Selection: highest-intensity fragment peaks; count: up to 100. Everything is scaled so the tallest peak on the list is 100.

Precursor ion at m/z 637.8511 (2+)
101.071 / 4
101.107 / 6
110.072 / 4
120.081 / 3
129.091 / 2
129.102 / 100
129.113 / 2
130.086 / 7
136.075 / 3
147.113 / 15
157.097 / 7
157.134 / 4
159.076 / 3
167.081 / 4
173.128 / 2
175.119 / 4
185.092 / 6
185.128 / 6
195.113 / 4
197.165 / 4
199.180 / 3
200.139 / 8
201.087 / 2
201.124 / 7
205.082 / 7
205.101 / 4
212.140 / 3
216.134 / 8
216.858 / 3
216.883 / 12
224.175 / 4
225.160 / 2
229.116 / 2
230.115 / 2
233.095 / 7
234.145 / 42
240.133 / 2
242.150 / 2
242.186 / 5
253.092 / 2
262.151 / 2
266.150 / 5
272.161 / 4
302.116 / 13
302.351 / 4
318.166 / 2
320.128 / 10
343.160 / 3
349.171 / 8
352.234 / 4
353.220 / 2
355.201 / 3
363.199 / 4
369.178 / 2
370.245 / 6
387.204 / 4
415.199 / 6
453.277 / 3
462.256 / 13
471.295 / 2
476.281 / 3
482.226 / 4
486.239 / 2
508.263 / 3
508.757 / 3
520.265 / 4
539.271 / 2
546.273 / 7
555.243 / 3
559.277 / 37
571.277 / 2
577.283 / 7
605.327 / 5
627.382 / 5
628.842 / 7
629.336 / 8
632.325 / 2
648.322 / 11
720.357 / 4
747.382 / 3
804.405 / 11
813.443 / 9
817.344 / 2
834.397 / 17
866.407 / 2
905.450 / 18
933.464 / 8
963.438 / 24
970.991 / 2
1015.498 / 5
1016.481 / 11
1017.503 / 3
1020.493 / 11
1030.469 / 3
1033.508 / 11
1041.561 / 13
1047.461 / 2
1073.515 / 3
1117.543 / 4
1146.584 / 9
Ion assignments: 101.071 = imm Q; 101.107 = a1; 129.102 = y1-H2O; 130.086 = y1-NH3; 147.113 = y1; 157.097 = int GV; 201.124 = int DL-CO; 216.134 = y2-H2O; 224.175 = b2-H2O; 225.160 = b2-NH3; 229.116 = int DL; 230.115 = int QT; 234.145 = y2; 242.150 = int LQ; 242.186 = b2; 349.171 = y3; 352.234 = b3-H2O; 353.220 = b3-NH3; 370.245 = b3; 453.277 = b4-H2O; 462.256 = y4; 471.295 = b4; 508.263 = y10-H2O 2+; 508.757 = y10-NH3 2+; 559.277 = y5-H2O; 577.283 = y5; 627.382 = b6; 628.842 = p-H2O 2+; 629.336 = p-NH3 2+; 648.322 = y6; 747.382 = y7; 804.405 = y8; 813.443 = b8; 905.450 = y9; 1015.498 = y10-H2O; 1016.481 = y10-NH3; 1033.508 = y10; 1041.561 = b10; 1146.584 = y11
First choice: KLQTGVADLDSK (99%)
PTMs: none
Error: -0.1 ppm
Matched intensity: 59%
Backbone bonds with an ion: 11 of 11
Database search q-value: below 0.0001
Observed mass: 1273.688 Da
Order not shown by the fragments: none
Further peaks fit a co-eluting peptide: ASPSVNDELTSR/2 at m/z 638.31, with 159.076 = b2; 175.119 = y1; 262.151 = y2; 343.160 = b4; 363.199 = y3; 476.281 = y4; 605.327 = y5; 834.397 = y7; 933.464 = y8; 1020.493 = y9; 1117.543 = y10

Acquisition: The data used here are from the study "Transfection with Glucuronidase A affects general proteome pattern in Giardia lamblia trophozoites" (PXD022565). Sampled organism(s): Giardia duodenalis assemblage B. The sample: strain: WBC6; material: trophozoites; genotype: wild type (untransfected); medium: modified TYI-S-33. Digestion enzyme: trypsin. Mass spectrometer Q Exactive HF, fragmentation HCD.